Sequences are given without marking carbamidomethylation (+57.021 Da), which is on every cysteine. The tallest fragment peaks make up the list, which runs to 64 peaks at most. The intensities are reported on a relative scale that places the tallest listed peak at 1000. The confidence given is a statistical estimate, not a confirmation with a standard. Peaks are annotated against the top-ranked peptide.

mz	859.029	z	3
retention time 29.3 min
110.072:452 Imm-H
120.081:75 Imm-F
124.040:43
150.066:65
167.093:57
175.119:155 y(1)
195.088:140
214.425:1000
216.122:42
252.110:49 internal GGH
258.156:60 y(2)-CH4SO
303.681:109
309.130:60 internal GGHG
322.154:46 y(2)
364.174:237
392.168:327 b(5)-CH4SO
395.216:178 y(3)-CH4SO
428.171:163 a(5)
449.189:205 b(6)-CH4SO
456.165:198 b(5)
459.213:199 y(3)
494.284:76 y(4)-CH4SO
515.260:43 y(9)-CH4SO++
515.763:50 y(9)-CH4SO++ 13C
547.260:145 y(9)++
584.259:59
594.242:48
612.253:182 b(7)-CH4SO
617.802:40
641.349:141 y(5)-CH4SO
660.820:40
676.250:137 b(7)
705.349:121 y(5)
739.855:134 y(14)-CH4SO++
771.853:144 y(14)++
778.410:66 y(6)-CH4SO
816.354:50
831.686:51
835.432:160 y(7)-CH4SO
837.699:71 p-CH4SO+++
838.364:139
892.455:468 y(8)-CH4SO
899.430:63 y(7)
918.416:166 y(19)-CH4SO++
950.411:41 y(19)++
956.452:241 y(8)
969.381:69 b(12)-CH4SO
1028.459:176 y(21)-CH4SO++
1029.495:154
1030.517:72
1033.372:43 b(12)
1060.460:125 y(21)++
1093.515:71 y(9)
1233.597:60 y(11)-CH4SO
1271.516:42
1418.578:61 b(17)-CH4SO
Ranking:
- GM(ox)GGHGYGGAGDASSGFHGGHFVHM(ox)R | 90%
Modified residues: oxidation on M2 and oxidation on M25; Molecular formula: C108H151N37O34S2; Backbone bonds with an ion: 10 of 25; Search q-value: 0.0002; Protein: Heterogeneous nuclear ribonucleoprotein H3 (HNRNPH3, P31942); Taxon: Homo sapiens; Observed mass: 2574.065 Da

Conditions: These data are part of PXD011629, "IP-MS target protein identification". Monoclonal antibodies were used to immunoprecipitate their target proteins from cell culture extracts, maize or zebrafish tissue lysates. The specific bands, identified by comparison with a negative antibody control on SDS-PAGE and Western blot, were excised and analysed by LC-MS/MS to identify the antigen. Protease used: trypsin. Peptides were fragmented with HCD.